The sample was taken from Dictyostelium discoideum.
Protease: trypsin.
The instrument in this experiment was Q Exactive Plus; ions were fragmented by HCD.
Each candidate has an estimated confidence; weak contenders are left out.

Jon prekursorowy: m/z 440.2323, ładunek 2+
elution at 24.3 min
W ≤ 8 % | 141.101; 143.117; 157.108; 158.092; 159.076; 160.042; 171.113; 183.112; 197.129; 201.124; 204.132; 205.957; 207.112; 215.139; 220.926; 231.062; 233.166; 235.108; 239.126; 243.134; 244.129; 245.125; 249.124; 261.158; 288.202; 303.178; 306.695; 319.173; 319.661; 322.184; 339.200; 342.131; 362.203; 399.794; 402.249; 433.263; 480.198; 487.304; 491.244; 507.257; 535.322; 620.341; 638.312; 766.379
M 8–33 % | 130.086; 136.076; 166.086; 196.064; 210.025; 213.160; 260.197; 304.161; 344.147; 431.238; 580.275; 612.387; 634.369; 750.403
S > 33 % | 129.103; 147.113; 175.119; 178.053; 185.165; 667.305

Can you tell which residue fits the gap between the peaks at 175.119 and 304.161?
Observed difference: 129.042. Matching residue: glutamate (E). Residue mass: 129.043.

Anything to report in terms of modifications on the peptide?
No, none.

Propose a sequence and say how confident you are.
  IVSFEER (90%)

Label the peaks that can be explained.
ion	m/z
y5	667.305
a2	185.165
y1	175.119
b2	213.160
y2	304.161
y4	580.275
y1-NH3	158.092
y6	766.379
y1-H2O	157.108

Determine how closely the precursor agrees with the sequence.
Compared with the calculated m/z (440.2322), the error amounts to +0.3 ppm.

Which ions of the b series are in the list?
b2.

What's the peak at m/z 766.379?
m/z 766.379: y6, the last 6 residues (VSFEER), charge 1+.